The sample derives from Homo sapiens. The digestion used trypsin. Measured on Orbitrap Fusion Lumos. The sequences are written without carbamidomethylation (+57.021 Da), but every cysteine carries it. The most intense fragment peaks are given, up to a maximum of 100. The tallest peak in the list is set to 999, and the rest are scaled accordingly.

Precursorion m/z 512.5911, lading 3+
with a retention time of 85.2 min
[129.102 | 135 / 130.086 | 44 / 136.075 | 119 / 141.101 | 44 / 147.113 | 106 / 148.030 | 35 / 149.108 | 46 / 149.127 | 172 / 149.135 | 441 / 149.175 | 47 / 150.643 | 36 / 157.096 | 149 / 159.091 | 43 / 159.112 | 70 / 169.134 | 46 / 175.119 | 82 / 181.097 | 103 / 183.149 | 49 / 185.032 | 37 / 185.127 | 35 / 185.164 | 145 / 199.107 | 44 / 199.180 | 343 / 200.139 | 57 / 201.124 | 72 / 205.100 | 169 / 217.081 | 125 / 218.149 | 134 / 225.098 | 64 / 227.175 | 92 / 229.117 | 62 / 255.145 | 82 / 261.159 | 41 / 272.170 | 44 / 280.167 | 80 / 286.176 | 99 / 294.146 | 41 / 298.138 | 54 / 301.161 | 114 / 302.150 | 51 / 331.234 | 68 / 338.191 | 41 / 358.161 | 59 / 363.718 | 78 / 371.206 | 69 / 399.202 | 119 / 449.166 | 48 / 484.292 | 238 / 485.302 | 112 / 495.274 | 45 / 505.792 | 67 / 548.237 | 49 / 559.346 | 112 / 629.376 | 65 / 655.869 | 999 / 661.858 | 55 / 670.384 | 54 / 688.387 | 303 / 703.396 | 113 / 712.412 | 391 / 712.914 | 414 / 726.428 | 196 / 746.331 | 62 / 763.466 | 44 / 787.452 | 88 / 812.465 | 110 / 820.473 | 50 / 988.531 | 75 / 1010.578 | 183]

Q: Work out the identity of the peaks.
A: 147.11 y1+ +K, 218.15 y2+ +A, 331.23 y3+ +I, 559.35 y5+ +DL, 688.39 y6+ +E, 787.45 y7+ +V, 988.53 y10+ +GGS, 449.17 b4+, 548.24 b5+ +V, 129.10 y1-H2O+, 130.09 y1-NH3+, 200.14 y2-H2O+, 201.12 y2-NH3+, 205.10 a2+

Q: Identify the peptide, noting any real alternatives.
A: TMSEVGGSVEDLIAK, probability 0.99

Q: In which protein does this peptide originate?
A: Cathepsin D (CTSD, P07339), residues 35 to 49.

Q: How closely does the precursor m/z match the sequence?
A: The calculated value is m/z 512.5922, and the resulting error is -2.2 ppm.

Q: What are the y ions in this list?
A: y1, y2, y3, y5, y6, y7 and y10.